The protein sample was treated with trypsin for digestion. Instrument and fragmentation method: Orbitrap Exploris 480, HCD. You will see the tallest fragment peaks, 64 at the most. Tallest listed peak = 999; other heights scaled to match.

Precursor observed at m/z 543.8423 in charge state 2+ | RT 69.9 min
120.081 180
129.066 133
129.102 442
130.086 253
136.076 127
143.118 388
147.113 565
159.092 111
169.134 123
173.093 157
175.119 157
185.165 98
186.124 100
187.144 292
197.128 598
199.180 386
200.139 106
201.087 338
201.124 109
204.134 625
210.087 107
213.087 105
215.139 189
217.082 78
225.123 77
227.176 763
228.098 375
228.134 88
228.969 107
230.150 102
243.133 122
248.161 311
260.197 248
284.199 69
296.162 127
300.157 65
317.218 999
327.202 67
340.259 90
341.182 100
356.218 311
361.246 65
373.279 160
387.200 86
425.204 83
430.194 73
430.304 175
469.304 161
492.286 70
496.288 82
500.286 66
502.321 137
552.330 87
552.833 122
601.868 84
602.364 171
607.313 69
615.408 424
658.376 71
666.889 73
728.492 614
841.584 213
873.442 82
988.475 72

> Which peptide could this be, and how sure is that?
GSTLLLELLK
Match confidence: firm, 99%

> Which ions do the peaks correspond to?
{"y1": 147.11, "y2": 260.20, "y3": 373.28, "y4": 502.32, "y5": 615.41, "y6": 728.49, "y7": 841.58, "y1-H2O": 129.10, "y1-NH3": 130.09, "b3-H2O": 228.10, "b4-H2O": 341.18, "internal-LLL": 340.26, "internal-LLE": 356.22, "internal-LLLE": 469.30}

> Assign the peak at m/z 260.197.
The ion at m/z 260.197 is y2, corresponding to the last 2 residues (LK), charge 1+.

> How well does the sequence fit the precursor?
That is an error of +0.4 ppm, since the calculated m/z is 543.8421.

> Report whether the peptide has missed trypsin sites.
Zero missed sites.

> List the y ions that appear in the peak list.
y1, y2, y3, y4, y5, y6 and y7.